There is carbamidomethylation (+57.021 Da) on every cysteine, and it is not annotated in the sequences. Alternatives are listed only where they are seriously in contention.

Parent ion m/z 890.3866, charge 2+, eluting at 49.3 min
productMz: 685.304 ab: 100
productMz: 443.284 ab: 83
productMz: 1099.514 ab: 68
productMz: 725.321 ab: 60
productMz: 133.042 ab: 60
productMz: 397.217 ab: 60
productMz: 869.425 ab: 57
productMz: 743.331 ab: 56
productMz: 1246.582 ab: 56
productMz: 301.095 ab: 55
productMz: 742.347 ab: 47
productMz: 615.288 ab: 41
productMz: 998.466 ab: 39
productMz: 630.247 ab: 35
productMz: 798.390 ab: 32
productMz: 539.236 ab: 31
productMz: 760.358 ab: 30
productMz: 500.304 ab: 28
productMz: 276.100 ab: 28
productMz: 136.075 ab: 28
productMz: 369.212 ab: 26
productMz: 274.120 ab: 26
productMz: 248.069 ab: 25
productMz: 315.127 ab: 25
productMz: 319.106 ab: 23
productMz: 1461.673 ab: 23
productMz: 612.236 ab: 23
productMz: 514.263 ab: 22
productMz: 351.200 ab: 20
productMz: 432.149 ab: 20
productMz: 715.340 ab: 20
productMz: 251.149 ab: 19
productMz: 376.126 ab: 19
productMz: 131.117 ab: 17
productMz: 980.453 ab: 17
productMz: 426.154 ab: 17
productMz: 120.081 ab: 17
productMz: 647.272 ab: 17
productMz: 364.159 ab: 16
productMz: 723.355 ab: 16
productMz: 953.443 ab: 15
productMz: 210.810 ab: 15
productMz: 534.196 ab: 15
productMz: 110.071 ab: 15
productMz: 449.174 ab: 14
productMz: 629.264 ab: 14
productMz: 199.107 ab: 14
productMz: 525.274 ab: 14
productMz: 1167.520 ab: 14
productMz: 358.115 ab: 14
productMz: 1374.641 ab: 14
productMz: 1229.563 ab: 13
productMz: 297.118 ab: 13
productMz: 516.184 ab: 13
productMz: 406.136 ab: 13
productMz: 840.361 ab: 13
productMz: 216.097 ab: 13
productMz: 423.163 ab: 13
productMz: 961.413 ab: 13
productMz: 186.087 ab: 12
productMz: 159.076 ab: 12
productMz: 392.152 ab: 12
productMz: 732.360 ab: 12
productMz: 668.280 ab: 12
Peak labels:
397.217 → y3
525.274 → y4
685.304 → y5
798.390 → y6
869.425 → y7
998.466 → y8
1099.514 → y9
1246.582 → y10
1374.641 → y11
1461.673 → y12
159.076 → b2
319.106 → b3
406.136 → b4
534.196 → b5
668.280 → y5-NH3
980.453 → y8-H2O
1229.563 → y10-NH3
301.095 → b3-H2O
516.184 → b5-H2O
216.097 → int SQ
248.069 → int SC
251.149 → int HL
274.120 → int IC
358.115 → int CSQ-H2O
376.126 → int CSQ
426.154 → int CQH
539.236 → int ICQH
110.071 → imm. H
120.081 → imm. F
133.042 → imm. C(cam)
Putative IDs:
1. ASCSQFTEAICQHLQ, 90%
Modifications: only the fixed ones; Precursor mass error: -7.3 ppm; Matched intensity: 52%; Bond coverage: 11 of 14; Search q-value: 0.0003; Residues the ladder does not order: A1-S2, H13-Q15

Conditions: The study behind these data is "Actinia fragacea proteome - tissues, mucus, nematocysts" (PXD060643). Taxon: Actinia fragacea. Proteins were cut into peptides with trypsin. Data were collected on Q Exactive HF.